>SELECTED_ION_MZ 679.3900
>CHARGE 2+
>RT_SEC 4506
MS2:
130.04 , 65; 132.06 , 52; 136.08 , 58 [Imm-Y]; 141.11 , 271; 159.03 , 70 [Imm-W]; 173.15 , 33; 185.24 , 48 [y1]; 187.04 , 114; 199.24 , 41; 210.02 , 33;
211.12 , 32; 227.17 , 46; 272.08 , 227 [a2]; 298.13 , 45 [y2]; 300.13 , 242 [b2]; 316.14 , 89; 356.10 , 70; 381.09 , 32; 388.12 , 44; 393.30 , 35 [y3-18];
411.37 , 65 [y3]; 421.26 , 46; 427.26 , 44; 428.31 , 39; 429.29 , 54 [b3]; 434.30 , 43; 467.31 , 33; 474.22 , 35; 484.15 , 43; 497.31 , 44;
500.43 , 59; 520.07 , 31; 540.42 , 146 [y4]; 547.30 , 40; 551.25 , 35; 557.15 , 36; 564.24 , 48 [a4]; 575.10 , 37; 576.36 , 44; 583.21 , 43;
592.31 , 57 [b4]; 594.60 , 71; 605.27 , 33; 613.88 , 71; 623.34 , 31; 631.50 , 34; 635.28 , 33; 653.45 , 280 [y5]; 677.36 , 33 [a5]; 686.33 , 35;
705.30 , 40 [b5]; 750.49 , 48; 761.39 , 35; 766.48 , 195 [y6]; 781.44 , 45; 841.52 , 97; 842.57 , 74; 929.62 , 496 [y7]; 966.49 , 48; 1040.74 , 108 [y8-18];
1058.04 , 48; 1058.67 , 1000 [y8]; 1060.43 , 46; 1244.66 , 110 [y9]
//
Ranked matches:
1) LWEYLLELLR(+10.01) (prob. 99%)
Modified residues: a heavy SILAC label on R10 | Calculated monoisotopic mass: 1356.7681 Da | Error: -1.9 ppm | Bond coverage: 9 of 9 | Protein's organism: Homo sapiens

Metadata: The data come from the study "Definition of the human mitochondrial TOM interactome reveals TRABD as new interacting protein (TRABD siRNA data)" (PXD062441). Sampled organism(s): Homo sapiens. The study maps the human mitochondrial TOM complex interactome and identifies TRABD as a new interactor. In this dataset, HEK293 cells were treated with TRABD siRNA or non-targeting siRNA, SILAC labelled, and lysates were mixed to measure the effect of TRABD knockdown on the cellular proteome, in four biological replicates with a label switch. Cleavage enzyme: trypsin. The peptide ions were fragmented by HCD; the mass spectrometer was Orbitrap Ascend. Fragment masses are of low resolution, good to about 0.5 m/z.